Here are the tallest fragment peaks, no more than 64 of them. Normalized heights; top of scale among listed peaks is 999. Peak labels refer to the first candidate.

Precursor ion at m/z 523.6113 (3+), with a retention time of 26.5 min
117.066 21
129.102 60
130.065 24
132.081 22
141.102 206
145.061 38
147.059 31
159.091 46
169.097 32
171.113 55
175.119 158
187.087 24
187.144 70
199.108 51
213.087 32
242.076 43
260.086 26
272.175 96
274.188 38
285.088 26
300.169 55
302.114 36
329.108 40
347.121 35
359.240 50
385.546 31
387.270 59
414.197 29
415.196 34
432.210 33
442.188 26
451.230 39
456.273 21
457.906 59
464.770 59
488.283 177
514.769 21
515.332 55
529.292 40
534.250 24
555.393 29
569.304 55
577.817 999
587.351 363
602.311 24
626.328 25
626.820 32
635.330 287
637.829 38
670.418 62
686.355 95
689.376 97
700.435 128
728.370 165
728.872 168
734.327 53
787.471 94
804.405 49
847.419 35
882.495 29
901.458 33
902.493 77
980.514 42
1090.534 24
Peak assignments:
159.091  imm W
171.113  int. AV
175.119  y1
213.087  int. DP
272.175  a2
300.169  b2
302.114  int. WD
385.546  y10^3
415.196  b3
464.770  y8^2
529.292  y9^2
569.304  y10-NH3^2
577.817  y10^2
626.328  y11-H2O^2
626.820  y11-NH3^2
635.330  y11^2
728.370  y12^2
728.872  y12^2 isotope
Possible sequences:
- IWDPEQAAVIRDR [99%]
Formula: C69H109N21O21 | Monoisotopic mass: 1567.8107 Da | Precursor mass error: +0.9 ppm | Intensity explained: 47% | Cleavages seen: 6 of 12 | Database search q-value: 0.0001 | Protein: DNA topoisomerase (Amuc_0898, B2UQJ6) | Position in protein: 260-272 | Protein's organism: Akkermansia muciniphila | Measured neutral mass: 1567.812 Da | Order not fixed by the main ion series: Q6-D12

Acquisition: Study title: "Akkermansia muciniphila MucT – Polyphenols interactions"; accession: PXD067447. The material is from Akkermansia muciniphila ATCC BAA-835. Conditions of this sample: strain: MucT (ATCC BAA-835); material: cells; medium: basal medium; treatment: vehicle control; time: 12 h. Digestion was done with trypsin. Fragment spectra were generated by HCD and measured on Orbitrap Exploris 480.